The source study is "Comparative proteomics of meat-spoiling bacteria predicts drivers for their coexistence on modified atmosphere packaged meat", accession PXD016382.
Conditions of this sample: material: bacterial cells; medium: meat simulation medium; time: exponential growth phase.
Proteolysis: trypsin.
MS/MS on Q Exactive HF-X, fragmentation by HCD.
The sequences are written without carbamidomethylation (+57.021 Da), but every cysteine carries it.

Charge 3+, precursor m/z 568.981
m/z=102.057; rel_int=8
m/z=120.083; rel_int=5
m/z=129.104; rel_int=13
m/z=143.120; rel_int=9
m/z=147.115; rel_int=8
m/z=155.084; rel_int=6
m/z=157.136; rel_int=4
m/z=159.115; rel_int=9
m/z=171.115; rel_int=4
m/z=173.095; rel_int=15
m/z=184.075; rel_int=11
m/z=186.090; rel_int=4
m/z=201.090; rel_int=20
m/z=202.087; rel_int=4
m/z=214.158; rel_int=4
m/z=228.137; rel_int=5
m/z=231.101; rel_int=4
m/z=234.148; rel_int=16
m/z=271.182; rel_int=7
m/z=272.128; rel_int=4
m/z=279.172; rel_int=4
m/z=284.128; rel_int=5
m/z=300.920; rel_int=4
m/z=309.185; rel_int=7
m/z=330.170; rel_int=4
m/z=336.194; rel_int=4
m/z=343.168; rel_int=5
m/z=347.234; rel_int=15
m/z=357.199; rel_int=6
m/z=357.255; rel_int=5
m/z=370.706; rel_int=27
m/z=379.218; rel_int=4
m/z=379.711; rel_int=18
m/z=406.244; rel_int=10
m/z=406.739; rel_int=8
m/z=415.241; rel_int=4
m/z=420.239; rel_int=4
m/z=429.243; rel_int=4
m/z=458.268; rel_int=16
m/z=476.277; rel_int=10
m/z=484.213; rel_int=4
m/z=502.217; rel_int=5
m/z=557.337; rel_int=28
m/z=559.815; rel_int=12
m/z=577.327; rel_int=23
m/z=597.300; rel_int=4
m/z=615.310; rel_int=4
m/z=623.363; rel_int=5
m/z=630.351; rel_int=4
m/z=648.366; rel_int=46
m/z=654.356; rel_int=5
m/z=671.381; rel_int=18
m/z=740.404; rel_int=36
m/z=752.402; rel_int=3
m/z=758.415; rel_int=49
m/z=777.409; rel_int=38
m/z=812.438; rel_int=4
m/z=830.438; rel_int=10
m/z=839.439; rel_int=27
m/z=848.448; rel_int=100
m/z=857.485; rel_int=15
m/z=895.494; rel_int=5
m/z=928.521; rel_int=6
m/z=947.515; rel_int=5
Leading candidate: KTDLVNSVAEATELSK
ID confidence: 0.99
Mods: none | Monoisotopic mass: 1703.8941 Da | Intensity explained: 78% | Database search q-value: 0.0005 | Taxon: Brochothrix thermosphacta | Precursor neutral mass: 1703.921 Da | Specificity: one end was not made by the enzyme | Residues whose order the peaks leave open: K1-D3
Fragment matches:
102.057 → immonium E
129.104 → y1-H2O
143.120 → internal VA-CO
147.115 → y1
171.115 → internal VA
173.095 → b3^2
184.075 → internal NS-H2O
201.090 → internal AE
202.087 → internal NS
231.101 → internal TE
234.148 → y2
272.128 → internal AEA
279.172 → b5^2
330.170 → internal TDL
336.194 → b6^2
347.234 → y3
370.706 → b7-H2O^2
379.711 → b7^2
420.239 → b8-H2O^2
429.243 → b8^2
458.268 → b4
476.277 → y4
557.337 → b5
577.327 → y5
630.351 → y6-H2O
648.366 → y6
654.356 → b6-NH3
671.381 → b6
740.404 → b7-H2O
758.415 → b7
777.409 → y7
830.438 → y8-H2O
848.448 → y8
857.485 → b8
928.521 → b9
947.515 → y9